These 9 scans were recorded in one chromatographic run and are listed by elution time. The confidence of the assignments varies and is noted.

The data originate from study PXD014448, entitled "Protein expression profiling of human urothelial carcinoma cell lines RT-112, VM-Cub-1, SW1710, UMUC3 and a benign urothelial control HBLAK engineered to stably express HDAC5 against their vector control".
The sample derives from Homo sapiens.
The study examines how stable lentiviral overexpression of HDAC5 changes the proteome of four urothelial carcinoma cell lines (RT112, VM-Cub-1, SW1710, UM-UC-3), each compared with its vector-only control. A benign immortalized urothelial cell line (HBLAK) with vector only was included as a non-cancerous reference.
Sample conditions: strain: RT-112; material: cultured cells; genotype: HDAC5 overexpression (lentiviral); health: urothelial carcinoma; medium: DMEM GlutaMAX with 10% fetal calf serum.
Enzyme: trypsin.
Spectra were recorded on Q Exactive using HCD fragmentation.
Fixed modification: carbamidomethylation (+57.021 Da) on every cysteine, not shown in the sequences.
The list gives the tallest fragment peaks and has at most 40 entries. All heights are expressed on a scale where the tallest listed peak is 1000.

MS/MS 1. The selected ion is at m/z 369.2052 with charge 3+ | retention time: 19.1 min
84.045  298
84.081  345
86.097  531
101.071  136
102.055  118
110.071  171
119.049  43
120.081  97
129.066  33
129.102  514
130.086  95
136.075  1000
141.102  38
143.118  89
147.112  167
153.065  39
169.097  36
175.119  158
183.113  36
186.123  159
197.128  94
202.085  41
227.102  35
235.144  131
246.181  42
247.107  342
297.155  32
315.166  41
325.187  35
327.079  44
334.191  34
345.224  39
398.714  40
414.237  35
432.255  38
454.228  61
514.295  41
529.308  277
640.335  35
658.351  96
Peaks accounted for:
- 136.075: imm. Y
- 86.097: imm. L/I
- 84.081: imm. K-NH3
- 84.045: imm. E-H2O
- 529.308: y5
- 186.123: int GK
- 175.119: y1
- 235.144: a2
- 102.055: imm. E
- 658.351: y6
- 315.166: int GKE
- 345.224: y3
- 432.255: y4
- 227.102: int EP
- 414.237: int VGKE
- 640.335: y6-H2O
- 297.155: int GKE-H2O
Leading candidate: YVGKEPSGLR
Reliability: very high, 99%
From protein: Glutaminase kidney isoform, mitochondrial (GLS, O94925)
Protein positions: 308-317

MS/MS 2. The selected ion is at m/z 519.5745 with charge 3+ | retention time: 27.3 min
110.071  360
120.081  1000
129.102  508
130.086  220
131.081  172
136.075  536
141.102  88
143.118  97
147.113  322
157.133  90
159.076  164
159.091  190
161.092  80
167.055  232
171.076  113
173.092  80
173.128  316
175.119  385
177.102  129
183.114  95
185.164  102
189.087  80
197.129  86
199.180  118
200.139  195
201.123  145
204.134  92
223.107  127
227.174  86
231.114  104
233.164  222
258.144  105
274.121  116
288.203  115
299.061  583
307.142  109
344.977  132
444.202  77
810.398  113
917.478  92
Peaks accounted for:
- 120.081: imm. F
- 129.102: y1-H2O
- 110.071: imm. H
- 147.113: y1
- 233.164: a2
- 130.086: y1-NH3
- 307.142: y2
- 444.202: y3
Leading candidate: LFTSAEETFSHCK
Reliability: high, 90%
From protein: Protein arginine N-methyltransferase 3 (PRMT3, O60678)
Protein positions: 56-68

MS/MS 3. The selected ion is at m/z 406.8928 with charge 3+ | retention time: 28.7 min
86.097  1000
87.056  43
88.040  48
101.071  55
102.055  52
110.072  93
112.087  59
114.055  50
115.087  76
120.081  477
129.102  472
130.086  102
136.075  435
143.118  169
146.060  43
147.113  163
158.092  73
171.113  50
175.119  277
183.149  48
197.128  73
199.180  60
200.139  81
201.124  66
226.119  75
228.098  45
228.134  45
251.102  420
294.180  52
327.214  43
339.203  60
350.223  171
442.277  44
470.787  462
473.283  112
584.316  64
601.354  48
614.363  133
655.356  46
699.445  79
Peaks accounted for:
- 86.097: imm. L/I
- 470.787: y9(2+)
- 136.075: imm. Y
- 251.102: a2
- 175.119: y1
- 143.118: int GL-CO
- 614.363: y6
- 158.092: y1-NH3
- 112.087: imm. R-NH3
- 171.113: int GL
- 88.040: a1
- 442.277: y8(2+)
- 327.214: int GLR
Leading candidate: DYGLRPSALAR
Reliability: high, 90%
From protein: Transmembrane protein 238 (TMEM238, C9JI98)
Protein positions: 104-114

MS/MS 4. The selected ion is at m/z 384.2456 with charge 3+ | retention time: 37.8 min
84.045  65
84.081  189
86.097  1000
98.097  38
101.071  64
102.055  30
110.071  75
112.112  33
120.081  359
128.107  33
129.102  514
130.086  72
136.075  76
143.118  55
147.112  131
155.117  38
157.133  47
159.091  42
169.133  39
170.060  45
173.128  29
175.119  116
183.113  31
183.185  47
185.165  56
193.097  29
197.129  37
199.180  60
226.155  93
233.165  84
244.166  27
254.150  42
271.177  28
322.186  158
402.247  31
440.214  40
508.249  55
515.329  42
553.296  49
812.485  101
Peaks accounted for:
- 86.097: imm. L/I
- 129.102: y1-H2O
- 84.081: imm. K-NH3
- 147.112: y1
- 812.485: y7
- 130.086: y1-NH3
- 84.045: imm. Q-NH3
- 101.071: imm. Q
- 553.296: int PVQDL
- 440.214: int PVQD
Leading candidate: LPKPVQDLIK
Reliability: low, 60%

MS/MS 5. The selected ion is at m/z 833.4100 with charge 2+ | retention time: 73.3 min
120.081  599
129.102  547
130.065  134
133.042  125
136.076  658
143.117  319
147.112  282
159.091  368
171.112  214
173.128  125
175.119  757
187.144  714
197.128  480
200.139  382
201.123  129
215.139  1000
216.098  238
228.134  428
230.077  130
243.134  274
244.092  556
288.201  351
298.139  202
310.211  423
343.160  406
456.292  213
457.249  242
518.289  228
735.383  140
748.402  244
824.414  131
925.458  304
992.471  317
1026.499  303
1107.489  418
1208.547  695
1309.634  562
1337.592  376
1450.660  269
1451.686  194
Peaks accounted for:
- 175.119: y1
- 136.076: imm. Y
- 1309.634: y10
- 228.134: b2
- 200.139: a2
- 159.091: imm. W
- 925.458: y7
- 1026.499: y8
- 824.414: y6
- 133.042: imm. C(cam)
Leading candidate: NLEPWTTYCVQVR
Reliability: high, 95%
From protein: Interleukin-10 receptor subunit beta (IL10RB, Q08334)
Protein positions: 180-192
Likely also present: ITLETDEDMVTEIR, charge 2, m/z 832.91; its peaks: b2 215.139, y2 288.201, y4 518.289, y6 748.402, y8 992.471, y10 1208.547, y11 1337.592

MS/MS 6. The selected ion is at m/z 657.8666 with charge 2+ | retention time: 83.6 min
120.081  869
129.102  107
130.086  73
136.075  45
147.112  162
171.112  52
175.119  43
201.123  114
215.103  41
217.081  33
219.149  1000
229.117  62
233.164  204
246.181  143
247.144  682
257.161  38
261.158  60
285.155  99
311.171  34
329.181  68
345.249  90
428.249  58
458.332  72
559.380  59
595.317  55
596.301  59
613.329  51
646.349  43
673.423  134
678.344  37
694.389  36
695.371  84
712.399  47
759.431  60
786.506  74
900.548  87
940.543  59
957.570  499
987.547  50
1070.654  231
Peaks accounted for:
- 201.123: a2
- 229.117: b2
- 759.431: y6
- 428.249: y7-NH3(2+)
- 987.547: y8
- 646.349: y5
- 175.119: y1
Leading candidate: EVVDILTEQLR
Reliability: high, 90%
From protein: UL16-binding protein 2 (ULBP2, Q9BZM5)
Protein positions: 96-106

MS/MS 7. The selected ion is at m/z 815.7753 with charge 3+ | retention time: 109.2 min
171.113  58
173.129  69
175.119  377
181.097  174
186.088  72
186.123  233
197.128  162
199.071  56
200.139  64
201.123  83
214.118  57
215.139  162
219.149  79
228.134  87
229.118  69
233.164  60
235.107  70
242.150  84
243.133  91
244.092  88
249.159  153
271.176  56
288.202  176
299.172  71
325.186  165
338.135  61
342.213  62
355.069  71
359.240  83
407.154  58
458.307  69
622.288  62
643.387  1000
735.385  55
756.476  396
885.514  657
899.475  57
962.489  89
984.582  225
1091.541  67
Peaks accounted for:
- 643.387: y6
- 885.514: y8
- 756.476: y7
- 175.119: y1
- 186.123: b2
- 984.582: y9
- 288.202: y2
- 325.186: int PVQ
- 197.128: int PV
- 215.139: int LE-CO
- 243.133: int LE
- 244.092: int EN
- 228.134: int VQ
- 242.150: int QL
- 359.240: y3
- 201.123: int VE-CO
- 186.088: int GQ
- 299.172: int LGQ
- 235.107: int SF
- 229.118: int VE
- 458.307: y4
- 200.139: int VQ-CO
- 342.213: y3-NH3
- 171.113: int LG
- 214.118: int NV
- 271.176: y2-NH3
Leading candidate: GKFPVQLENVDSFVELGQVALR
Reliability: high, 90%
From protein: Nicastrin (NCSTN, Q92542)
Protein positions: 350-371

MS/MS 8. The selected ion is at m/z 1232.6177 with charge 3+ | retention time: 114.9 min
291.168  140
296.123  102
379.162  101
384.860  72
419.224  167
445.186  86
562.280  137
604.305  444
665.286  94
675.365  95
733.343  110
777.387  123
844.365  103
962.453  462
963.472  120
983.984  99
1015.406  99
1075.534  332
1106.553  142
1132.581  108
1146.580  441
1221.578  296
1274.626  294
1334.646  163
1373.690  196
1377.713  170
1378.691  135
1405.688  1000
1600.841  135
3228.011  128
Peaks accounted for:
- 1405.688: b13
- 962.453: y10
- 604.305: y7
- 1146.580: y12
- 1075.534: y11
- 1221.578: b11
- 1274.626: y13
- 1373.690: y14
- 419.224: y5
- 1334.646: b12
- 1106.553: b10
- 291.168: y3
- 1600.841: y16
- 777.387: b7
- 733.343: y8
- 844.365: y9-NH3
Leading candidate: RTEGFSVTLDDLAPDTTYLVQVQALTQEGQGAGSK
Reliability: high, 90%
From protein: Ephrin type-A receptor 2 (EPHA2, P29317)
Protein positions: 486-520

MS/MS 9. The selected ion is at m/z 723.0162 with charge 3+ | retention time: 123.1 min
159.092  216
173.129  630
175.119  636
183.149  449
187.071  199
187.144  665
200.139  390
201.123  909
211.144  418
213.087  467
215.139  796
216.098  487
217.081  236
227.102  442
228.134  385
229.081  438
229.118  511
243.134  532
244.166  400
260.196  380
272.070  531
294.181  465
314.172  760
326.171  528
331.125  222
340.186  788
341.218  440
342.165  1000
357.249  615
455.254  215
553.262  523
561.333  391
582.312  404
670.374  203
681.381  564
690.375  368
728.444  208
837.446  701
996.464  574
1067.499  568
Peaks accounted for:
- 342.165: b3
- 314.172: a3
- 996.464: y9
- 1067.499: y10
- 553.262: y5
- 294.181: y2
- 229.081: b2
- 331.125: int SQD
- 455.254: b4
Leading candidate: (+42.01)-ADILSQSETLASQDLSGDFK
Reliability: high, 90%
From protein: Kanadaptin (SLC4A1AP, Q9BWU0)
Protein positions: 2-21